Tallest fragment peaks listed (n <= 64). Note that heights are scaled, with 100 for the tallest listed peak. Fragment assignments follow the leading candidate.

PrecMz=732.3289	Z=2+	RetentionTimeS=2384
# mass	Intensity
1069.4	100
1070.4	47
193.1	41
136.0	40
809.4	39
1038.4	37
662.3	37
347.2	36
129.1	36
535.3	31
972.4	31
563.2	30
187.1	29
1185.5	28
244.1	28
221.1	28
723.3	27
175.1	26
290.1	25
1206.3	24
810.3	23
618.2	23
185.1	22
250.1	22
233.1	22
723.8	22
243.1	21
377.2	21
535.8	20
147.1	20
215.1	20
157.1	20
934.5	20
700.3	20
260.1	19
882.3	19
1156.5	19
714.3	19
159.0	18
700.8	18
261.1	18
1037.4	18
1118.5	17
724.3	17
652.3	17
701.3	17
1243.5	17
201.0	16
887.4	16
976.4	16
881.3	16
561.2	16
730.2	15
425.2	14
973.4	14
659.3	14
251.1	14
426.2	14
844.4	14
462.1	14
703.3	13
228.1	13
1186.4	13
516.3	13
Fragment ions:
  1069.4 y9
  1070.4 y9+i
  193.1 a2
  136.0 immonium Y
  809.4 y7
  662.3 y6
  347.2 y3
  535.3 y9(2+)
  972.4 y8
  563.2 y5
  221.1 b2
  723.3 precursor-H2O(2+)
  175.1 y1
  290.1 y2 or b3-H2O
  810.3 y7+i
  377.2 b4-H2O
  157.1 y1-H2O
  1156.5 y10
  1243.5 y11
  973.4 y8+i
  462.1 y4
Rank 1: GYSSPYFVTDGDR
Assignment confidence: 99%
PTMs: none
Formula: C65H90N16O23
Calculated monoisotopic mass: 1462.6365 Da
Precursor mass error: +4.6 ppm
Matched intensity: 45%
Cleavages seen: 10 of 12
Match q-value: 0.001
Precursor neutral mass: 1462.643 Da
Order not shown by the fragments: G1-Y2, G11-D12

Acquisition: The digestion used trypsin. Recorded on Orbitrap Fusion. Fragments were measured at unit resolution, so match them within 0.5 m/z.